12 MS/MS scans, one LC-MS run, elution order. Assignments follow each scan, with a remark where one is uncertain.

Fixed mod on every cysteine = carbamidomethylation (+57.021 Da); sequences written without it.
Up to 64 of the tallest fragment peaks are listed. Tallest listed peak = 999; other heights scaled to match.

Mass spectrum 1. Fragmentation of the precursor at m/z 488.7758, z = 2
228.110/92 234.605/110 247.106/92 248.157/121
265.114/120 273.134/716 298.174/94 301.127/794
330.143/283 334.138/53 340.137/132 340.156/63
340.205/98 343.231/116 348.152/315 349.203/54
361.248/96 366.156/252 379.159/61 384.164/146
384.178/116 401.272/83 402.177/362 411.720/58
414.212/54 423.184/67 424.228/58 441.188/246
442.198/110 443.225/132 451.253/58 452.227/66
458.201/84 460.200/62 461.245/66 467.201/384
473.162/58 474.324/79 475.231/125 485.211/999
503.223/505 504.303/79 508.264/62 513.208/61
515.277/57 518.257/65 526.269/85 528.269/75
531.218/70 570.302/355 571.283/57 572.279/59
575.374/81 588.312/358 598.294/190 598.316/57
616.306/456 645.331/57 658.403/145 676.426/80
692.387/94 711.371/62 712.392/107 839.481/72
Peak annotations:
- 248.157: y2 +TK
- 361.248: y3 +L
- 474.324: y4 +I
- 575.374: y5 +T
- 676.426: y6 +T
- 839.481: y7 +Y
- 301.127: b2 +HY
- 402.177: b3 +T
- 503.223: b4 +T
- 616.306: b5 +I
- 343.231: y3-H2O
- 658.403: y6-H2O
- 384.164: b3-H2O
- 485.211: b4-H2O
- 598.294: b5-H2O
- 711.371: b6-H2O
- 273.134: a2
- 475.231: a4
- 588.312: a5
Assignment: HYTTILTK, probability 50% / HYTTLLTK, probability 50%
Leucine and isoleucine cannot be told apart here.

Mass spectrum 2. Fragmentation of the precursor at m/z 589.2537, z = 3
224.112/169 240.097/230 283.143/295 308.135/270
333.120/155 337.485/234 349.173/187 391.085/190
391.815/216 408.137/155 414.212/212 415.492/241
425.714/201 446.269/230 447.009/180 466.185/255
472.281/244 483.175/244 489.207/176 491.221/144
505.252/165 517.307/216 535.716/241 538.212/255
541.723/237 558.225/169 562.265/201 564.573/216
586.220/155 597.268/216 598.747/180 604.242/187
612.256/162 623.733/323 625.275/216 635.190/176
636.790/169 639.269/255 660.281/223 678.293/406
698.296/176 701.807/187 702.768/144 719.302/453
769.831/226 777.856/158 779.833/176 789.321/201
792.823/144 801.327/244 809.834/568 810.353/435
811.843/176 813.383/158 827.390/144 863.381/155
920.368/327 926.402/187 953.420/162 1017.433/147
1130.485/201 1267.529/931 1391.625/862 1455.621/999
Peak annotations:
- 349.173: y3 +SDK
- 1130.485: y10
- 1267.529: y11 +H
- 1455.621: y13 +TS
- 809.834: y14^2 +Y
- 541.723: b9^2
- 625.275: y11-H2O^2
- 1391.625: y13-CH4SO
- 719.302: y13-H2O^2
- 789.321: b7-H2O
- 801.327: b14-H2O^2
- 283.143: a2
- 489.207: internal-YTSH
Assignment: FYTSHNGM[+15.9949]QFSTSDK, probability 90%

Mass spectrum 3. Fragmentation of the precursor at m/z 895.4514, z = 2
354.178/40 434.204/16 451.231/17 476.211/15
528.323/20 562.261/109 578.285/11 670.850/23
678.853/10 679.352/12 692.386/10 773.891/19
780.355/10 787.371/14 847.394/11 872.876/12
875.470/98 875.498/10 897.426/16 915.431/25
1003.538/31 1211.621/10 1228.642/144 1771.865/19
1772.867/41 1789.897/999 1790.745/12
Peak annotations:
- 528.323: y4
- 875.470: y7 +PSY
- 1003.538: y8 +Q
- 1228.642: y10 +PQ
- 678.853: y11^2 +Q
- 434.204: b4
- 562.261: b5 +Q
- 787.371: b7 +PQ
- 915.431: b8 +Q
- 1211.621: y10-NH3
- 897.426: b8-H2O
- 1789.897: precursor
- 354.178: internal-PQQ
- 451.231: internal-PPQQ
- 476.211: internal-QPSY
- 679.352: y11^2 M+1
Assignment: [-17.0265]-QPPQQPQQPSYQKPR, probability 90%

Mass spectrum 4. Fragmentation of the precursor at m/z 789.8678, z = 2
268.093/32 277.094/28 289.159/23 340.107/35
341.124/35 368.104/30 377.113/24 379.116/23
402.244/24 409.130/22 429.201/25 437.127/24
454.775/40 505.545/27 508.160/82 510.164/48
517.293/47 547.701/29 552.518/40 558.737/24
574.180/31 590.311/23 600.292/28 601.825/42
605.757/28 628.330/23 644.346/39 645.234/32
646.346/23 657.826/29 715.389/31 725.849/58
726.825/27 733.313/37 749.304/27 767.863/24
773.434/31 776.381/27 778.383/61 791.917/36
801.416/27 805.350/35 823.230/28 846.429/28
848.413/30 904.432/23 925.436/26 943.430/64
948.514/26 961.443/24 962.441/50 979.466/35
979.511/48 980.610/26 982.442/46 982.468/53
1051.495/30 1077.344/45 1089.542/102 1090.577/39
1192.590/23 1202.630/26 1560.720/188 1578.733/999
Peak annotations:
- 517.293: y5
- 646.346: y6 +E
- 846.429: y8 +AE
- 961.443: y9 +D
- 1089.542: y10 +K
- 1202.630: y11 +I
- 601.825: y11^2
- 377.113: b3 +ESC
- 733.313: b6 +IKD
- 628.330: y6-H2O
- 943.430: y9-H2O
- 600.292: b5-H2O
- 558.737: b10-NH3^2
- 1578.733: precursor
Assignment: ESCIKDAEEAEGIK, probability 90%

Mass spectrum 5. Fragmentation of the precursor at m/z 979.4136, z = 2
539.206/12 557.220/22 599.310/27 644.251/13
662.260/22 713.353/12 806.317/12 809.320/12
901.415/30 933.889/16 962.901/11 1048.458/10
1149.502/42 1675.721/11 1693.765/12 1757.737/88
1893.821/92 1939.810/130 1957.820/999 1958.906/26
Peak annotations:
- 599.310: y5
- 713.353: y6 +N
- 901.415: y8 +GM
- 1048.458: y9 +M[+15.9949]
- 1149.502: y10 +T
- 1757.737: y16
- 662.260: b7
- 809.320: b8 +F
- 557.220: b6-H2O
- 644.251: b7-H2O
- 1957.820: precursor
Assignment: AETGSESFTM[+15.9949]GMNHLSDK, probability 85% / something unlisted, probability 15%

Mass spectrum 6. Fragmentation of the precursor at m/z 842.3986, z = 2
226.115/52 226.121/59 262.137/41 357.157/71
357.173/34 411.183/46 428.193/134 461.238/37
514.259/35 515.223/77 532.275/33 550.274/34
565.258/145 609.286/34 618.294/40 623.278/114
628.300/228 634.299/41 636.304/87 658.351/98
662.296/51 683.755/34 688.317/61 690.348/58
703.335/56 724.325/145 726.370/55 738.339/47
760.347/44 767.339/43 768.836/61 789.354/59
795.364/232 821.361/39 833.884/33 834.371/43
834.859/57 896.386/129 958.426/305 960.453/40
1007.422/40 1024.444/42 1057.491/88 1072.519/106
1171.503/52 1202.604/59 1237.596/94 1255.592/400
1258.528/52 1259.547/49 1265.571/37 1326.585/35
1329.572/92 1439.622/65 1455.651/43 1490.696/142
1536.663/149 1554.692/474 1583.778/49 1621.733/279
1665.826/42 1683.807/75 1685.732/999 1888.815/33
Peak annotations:
- 623.278: y5
- 724.325: y6 +T
- 795.364: y7 +A
- 958.426: y8 +Y
- 1057.491: y9 +V
- 1255.592: y11 +PT
- 628.300: y11^2
- 726.370: b7
- 1237.596: y11-H2O
- 411.183: b4-H2O
- 609.286: b6-H2O
- 833.884: precursor-NH3^2
- 461.238: internal-PTVY
- 532.275: internal-PTVYA
Assignment: ELGEPTVYATGDFER, probability 90%
Likely also present: MPQASFQEMAGM[+15.9949]VDK, charge 2, m/z 843.37; its peaks: b3 357.157, b4 428.193, y6 636.304, b6 662.296, y7 767.339, y8 896.386, y9 1024.444, y12 1329.572, y14 1554.692

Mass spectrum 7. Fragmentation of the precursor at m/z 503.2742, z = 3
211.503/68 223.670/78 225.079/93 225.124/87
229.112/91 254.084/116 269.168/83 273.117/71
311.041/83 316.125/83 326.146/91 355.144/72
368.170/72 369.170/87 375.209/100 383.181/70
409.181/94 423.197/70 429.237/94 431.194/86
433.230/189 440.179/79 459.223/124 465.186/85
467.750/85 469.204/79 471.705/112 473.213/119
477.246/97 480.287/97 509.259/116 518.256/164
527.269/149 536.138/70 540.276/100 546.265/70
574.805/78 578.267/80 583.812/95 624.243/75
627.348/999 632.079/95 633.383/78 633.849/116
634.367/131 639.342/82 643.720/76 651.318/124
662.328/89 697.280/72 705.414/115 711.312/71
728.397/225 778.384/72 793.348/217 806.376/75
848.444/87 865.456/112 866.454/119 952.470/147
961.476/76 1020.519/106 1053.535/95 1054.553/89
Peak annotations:
- 480.287: y4
- 627.348: y5 +F
- 728.397: y6 +T
- 865.456: y7 +H
- 433.230: y7^2
- 1053.535: y9 +TS
- 527.269: y9^2
- 583.812: y10^2 +L
- 574.805: y10-H2O^2
- 225.124: b2-H2O
- 326.146: internal-TSH
- 469.204: internal-TFYG
- 473.213: internal-SHTF
- 866.454: y7 M+1
Assignment: LEVLTSHTFYGLK, probability 99%

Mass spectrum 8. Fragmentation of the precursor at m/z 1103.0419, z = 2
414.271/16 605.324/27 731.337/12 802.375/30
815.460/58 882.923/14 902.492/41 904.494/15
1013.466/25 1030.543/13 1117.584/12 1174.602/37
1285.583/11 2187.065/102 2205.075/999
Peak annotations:
- 605.324: y5
- 815.460: y7 +PL
- 902.492: y8 +S
- 1030.543: y9 +Q
- 1117.584: y10 +S
- 1174.602: y11 +G
- 731.337: b7
- 802.375: b8 +A
- 1013.466: b10-H2O
- 1285.583: b13-H2O
- 2205.075: precursor
Assignment: VGSVVCEATQGSQSPLSETLR, probability 90%

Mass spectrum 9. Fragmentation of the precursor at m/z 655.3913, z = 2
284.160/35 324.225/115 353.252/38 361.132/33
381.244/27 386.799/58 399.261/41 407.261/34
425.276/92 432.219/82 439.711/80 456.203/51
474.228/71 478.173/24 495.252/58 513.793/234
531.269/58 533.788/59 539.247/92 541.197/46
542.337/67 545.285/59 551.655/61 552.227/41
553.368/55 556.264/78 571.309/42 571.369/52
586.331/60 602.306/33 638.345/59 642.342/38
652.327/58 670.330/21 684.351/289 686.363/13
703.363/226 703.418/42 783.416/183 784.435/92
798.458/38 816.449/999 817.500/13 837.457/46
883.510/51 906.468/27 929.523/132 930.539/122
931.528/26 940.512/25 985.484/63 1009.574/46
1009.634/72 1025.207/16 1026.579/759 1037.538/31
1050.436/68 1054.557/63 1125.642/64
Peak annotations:
- 545.285: y5
- 602.306: y6 +G
- 703.363: y7 +T
- 816.449: y8 +I
- 929.523: y9 +I
- 1026.579: y10 +P
- 513.793: y10^2
- 1125.642: y11 +V
- 381.244: b4
- 1009.574: y10-NH3
- 353.252: a4
- 324.225: internal-PII
- 361.132: internal-TGSD
Assignment: AIVPIITGSDVPK, probability 99%

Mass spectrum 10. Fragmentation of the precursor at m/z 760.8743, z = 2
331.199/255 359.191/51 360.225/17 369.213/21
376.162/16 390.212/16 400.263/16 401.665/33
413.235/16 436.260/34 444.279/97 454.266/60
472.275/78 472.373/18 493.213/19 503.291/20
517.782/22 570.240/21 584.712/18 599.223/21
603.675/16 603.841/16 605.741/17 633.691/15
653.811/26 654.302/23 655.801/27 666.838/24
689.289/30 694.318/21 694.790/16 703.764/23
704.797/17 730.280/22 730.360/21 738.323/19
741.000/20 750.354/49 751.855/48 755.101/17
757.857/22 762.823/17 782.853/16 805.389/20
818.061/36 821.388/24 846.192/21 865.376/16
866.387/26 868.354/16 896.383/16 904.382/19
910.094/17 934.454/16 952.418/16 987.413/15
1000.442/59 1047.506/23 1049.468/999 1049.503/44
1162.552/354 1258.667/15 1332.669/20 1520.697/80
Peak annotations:
- 390.212: y3 +GWK
- 503.291: y4 +L
- 750.354: y6 +CS
- 865.376: y7 +D
- 952.418: y8 +S
- 1049.468: y9 +P
- 1162.552: y10 +L
- 1332.669: y12 +GI
- 666.838: y12^2
- 359.191: b4
- 472.275: b5 +L
- 454.266: b5-H2O
- 1000.442: b10-H2O
- 331.199: a4
- 444.279: a5
- 751.855: precursor-H2O^2
Assignment: STGILPSDCSLGWK, probability 99%

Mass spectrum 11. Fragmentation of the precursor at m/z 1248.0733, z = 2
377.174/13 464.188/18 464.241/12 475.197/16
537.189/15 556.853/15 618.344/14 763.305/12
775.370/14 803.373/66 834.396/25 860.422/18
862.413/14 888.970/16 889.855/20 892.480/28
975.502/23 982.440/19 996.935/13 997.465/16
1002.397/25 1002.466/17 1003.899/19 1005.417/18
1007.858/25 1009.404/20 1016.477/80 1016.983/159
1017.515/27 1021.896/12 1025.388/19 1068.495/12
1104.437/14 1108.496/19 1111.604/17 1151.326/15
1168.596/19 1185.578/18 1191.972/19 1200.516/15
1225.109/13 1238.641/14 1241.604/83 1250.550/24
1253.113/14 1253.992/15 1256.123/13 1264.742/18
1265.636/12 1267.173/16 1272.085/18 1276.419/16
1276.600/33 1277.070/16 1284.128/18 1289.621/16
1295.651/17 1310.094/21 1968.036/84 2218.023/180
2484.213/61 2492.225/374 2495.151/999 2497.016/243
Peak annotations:
- 377.174: y3 +SDR
- 834.396: y7
- 997.465: y8 +Y
- 1068.495: y9 +A
- 1016.477: y18^2
- 2218.023: y19 +W
- 464.188: b3 +NYW
- 803.373: b6 +PEL
- 775.370: a6
- 2495.151: precursor
- 1016.983: y18^2 M+1
Assignment: NYWPELPDNINAAYESQLSDR, probability 90%

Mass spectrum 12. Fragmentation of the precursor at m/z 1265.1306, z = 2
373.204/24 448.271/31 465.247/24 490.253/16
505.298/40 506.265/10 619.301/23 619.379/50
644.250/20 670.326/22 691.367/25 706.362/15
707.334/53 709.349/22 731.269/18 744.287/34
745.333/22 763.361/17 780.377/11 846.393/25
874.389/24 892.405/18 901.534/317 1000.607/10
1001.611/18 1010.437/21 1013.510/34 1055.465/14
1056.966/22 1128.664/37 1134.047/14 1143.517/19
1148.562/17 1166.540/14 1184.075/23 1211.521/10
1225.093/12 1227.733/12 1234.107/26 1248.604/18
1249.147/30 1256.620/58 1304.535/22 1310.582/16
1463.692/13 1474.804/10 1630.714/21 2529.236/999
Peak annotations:
- 448.271: y4
- 505.298: y5 +G
- 901.534: y9
- 1000.607: y10 +V
- 1128.664: y12 +GA
- 1227.733: y13 +V
- 1474.804: y15 +SC
- 506.265: b5
- 763.361: b8 +EAG
- 892.405: b9 +E
- 1055.465: b10 +Y
- 874.389: b9-H2O
- 1256.620: precursor-NH3^2
Assignment: SVTFAEAGEYSCVGAVPSVLGLTSK, probability 90%

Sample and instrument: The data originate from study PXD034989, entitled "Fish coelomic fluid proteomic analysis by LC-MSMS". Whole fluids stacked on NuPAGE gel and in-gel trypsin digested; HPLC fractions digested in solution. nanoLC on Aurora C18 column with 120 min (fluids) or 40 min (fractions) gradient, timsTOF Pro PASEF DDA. Digestion was done with trypsin. Mass spectrometer used: timsTOF Pro.